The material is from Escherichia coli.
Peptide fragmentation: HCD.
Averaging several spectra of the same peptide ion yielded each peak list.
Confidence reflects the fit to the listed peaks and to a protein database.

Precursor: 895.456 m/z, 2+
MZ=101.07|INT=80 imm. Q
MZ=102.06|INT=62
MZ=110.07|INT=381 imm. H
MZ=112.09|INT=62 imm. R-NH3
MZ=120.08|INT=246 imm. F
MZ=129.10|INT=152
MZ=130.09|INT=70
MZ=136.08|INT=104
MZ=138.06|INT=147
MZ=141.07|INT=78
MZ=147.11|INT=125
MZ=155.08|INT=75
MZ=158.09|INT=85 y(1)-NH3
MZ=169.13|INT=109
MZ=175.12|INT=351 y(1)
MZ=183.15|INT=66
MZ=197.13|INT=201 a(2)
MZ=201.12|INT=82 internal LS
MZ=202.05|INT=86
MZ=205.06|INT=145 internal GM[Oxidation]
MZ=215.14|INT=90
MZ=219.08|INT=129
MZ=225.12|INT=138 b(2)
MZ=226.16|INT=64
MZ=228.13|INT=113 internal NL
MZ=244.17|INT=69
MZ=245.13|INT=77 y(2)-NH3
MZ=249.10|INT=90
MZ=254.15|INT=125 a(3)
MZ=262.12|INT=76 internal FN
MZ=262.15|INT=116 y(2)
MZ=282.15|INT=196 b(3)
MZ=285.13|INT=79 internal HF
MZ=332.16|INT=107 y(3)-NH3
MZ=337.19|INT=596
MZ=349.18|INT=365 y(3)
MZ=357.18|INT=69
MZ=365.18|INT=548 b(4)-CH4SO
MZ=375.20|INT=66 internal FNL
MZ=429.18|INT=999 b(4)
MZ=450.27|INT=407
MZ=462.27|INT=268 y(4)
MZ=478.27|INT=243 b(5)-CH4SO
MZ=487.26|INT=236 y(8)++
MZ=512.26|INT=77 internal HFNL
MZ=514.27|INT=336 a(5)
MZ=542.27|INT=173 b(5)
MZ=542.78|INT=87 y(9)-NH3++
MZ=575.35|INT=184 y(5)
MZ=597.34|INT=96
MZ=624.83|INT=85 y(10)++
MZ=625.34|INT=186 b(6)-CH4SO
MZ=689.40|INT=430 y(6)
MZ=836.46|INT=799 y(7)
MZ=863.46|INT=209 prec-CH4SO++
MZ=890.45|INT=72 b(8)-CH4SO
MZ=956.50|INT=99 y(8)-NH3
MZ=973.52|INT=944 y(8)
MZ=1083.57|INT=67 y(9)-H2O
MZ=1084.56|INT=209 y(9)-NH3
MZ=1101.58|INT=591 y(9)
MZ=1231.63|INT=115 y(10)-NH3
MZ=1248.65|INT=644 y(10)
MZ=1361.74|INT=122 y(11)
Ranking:
#1 Q[Gln->pyro-Glu]IGM[Oxidation]IFQHFNLLSSR (0.99)
Calculated mass: 1788.8981 Da; Share of listed intensity explained: 80%; Bond coverage: 13 of 14; Protein match: Methionine import ATP-binding protein MetN (metN, P30750); Location: 83-97; Order not shown by the fragments: Q1-I2